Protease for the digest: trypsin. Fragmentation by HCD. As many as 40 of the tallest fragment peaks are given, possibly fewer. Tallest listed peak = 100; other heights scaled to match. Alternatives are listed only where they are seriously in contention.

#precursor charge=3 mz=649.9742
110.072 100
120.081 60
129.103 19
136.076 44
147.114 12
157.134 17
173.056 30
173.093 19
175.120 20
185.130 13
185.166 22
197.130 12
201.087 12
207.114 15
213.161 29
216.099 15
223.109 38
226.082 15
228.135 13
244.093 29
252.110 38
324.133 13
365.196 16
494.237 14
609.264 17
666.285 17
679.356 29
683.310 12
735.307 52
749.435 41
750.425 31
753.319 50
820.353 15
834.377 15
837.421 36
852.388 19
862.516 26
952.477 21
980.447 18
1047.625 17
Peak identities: 110.072 imm(H); 129.103 y1-H2O; 136.076 imm(Y); 147.114 y1; 173.056 b2; 207.114 y3(2+); 216.099 a3; 226.082 b3-H2O; 244.093 b3; 820.353 y6
Proposed peptides:
#1 DGALQMLATNIDYEEHK (prob. 0.55)
Measured neutral mass: 1946.901 Da